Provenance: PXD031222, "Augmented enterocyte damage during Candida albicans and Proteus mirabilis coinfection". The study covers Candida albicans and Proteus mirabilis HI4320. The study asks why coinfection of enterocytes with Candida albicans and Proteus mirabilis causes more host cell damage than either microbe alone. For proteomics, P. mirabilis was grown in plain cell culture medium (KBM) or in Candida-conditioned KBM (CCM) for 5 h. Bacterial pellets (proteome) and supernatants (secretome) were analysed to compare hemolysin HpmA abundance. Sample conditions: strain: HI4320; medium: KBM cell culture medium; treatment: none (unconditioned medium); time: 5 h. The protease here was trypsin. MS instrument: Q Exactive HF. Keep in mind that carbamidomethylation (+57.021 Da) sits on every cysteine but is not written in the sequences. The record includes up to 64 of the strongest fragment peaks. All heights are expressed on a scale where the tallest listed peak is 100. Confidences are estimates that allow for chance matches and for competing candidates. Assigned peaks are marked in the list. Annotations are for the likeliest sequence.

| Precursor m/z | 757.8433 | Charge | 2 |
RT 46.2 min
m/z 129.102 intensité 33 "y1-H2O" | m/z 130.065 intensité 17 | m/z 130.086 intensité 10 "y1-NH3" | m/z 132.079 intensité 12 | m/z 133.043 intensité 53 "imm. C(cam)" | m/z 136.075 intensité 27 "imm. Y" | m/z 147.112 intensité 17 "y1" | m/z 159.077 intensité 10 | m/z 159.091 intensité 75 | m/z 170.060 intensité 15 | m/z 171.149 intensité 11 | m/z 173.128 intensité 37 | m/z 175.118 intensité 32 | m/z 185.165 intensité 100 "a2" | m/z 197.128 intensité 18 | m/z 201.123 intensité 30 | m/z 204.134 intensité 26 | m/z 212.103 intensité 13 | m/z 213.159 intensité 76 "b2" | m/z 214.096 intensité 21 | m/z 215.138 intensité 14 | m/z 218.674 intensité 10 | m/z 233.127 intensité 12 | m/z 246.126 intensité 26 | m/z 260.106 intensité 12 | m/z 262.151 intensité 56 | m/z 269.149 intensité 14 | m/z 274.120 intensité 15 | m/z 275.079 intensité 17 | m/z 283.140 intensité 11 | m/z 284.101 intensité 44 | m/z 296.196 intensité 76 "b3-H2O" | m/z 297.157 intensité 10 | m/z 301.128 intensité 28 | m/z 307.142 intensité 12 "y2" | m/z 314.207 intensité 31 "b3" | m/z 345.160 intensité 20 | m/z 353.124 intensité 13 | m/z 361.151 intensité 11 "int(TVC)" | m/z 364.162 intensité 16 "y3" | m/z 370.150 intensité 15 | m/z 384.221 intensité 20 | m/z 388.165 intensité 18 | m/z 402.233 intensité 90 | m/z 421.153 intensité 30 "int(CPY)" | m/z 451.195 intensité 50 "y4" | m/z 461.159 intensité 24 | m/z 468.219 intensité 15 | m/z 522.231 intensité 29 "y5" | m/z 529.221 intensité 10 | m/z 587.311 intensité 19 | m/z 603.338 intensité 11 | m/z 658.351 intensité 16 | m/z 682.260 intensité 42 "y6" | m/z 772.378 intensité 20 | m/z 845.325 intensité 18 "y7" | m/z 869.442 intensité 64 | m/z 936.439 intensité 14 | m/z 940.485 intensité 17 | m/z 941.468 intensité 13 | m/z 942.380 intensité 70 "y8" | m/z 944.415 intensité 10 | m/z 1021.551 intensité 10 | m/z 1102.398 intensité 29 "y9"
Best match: VITVCPYCASGCK
Match probability: 99%
Close rivals: -
PTMs: only the fixed ones
Formula: C63H103N17O20S3
Theoretical neutral mass: 1513.6727 Da
Share of listed intensity explained: 42%
Cleavages seen: 11 of 12
Order taken from the database: V1-I2